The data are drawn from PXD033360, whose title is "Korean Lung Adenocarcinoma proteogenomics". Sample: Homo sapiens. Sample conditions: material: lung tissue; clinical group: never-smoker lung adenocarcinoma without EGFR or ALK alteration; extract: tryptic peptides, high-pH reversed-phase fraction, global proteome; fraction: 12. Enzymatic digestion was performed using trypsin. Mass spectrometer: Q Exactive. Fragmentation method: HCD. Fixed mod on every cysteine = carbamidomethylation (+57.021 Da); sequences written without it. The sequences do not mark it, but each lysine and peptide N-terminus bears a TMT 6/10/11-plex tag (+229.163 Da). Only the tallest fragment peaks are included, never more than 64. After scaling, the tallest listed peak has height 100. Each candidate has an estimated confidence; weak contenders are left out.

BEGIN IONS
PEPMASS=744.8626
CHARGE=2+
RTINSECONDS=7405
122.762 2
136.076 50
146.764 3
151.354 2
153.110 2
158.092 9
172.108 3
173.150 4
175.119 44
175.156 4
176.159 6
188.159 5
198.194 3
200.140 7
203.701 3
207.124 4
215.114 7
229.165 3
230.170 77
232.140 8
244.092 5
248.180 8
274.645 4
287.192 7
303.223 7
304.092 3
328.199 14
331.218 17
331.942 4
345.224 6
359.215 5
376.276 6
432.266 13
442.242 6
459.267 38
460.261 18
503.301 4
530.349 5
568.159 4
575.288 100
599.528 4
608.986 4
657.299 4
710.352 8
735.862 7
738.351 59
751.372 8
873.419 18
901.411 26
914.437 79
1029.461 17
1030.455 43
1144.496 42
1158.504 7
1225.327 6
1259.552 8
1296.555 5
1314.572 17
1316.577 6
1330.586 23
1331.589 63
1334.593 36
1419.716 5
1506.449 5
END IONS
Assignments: 175.119 (y1 +R), 232.140 (y2 +G), 345.224 (y3 +L), 459.267 (y4 +N), 751.372 (y6 +YE), 914.437 (y7 +Y), 1029.461 (y8 +D), 1158.504 (y9 +E), 331.218 (b1 +T), 460.261 (b2 +E), 575.288 (b3 +D), 738.351 (b4 +Y), 901.411 (b5 +Y), 1030.455 (b6 +E), 1144.496 (b7 +N), 158.092 (y1-NH3), 215.114 (y2-NH3), 328.199 (y3-NH3), 303.223 (a1), 432.266 (a2), 710.352 (a4), 873.419 (a5), 735.862 (parent-H2O++), 244.092 (int. EN), 136.076 (Imm-Y), 230.170 (whole tag)
Best match: TEDYYENLGR (high, 99%)
PTMs: only the fixed ones
Error: +0.8 ppm
Matched intensity: 71%
Cleavages seen: 9 of 9
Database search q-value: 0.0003
Source protein: Nesprin-2 (SYNE2, Q8WXH0)
Observed mass: 1487.711 Da
Stretches of unproven order: none